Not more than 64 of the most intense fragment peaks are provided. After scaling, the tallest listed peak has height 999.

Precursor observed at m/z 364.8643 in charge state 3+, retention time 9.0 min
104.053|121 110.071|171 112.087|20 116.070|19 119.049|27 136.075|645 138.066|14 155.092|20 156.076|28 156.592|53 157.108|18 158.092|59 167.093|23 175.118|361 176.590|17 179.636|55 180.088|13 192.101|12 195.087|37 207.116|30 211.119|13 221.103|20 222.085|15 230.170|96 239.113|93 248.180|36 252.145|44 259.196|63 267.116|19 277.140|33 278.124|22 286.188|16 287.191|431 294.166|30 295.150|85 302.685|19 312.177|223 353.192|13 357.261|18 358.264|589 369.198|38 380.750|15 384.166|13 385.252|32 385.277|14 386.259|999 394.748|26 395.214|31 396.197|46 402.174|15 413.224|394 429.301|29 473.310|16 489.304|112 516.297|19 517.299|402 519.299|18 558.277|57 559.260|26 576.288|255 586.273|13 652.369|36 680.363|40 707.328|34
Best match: [+229.1629]-GVMYTHR (99%)
Molecular formula: C45[13C]4H78N13[15N]O12S | Calculated monoisotopic mass: 1091.5749 Da | Bonds covered: 6 of 6 | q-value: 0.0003 | Protein: Uncharacterized protein (CTHT_0070380, G0SHK7) | Residues: 223-229 | Organism: Chaetomium thermophilum
Annotation: 386.259 is b2, 136.075 is Y immonium, 358.264 is a2, 287.191 is b1, 517.299 is b3, 413.224 is y3, 175.118 is y1, 576.288 is y4, 312.177 is y2, 110.071 is H immonium, 104.053 is M immonium, 489.304 is a3, 230.170 is intact tag, 239.113 is int(TH), 295.150 is y2-NH3, 259.196 is a1, 158.092 is y1-NH3, 558.277 is y4-H2O, 156.592 is y2(2+), 396.197 is y3-NH3, 680.363 is b4, 652.369 is a4, 707.328 is y5, 395.214 is y3-H2O, 294.166 is y2-H2O, 207.116 is y3(2+), 559.260 is y4-NH3, 112.087 is R-NH3 immonium, 221.103 is int(TH-H2O), 157.108 is y1-H2O, 402.174 is int(YTH), 384.166 is int(YTH-H2O), 211.119 is int(TH-CO)

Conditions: Organism of origin: Thermochaetoides thermophila. Enzyme used for proteolysis: trypsin. Peptides were fragmented with HCD and the spectra were recorded on Q Exactive Plus.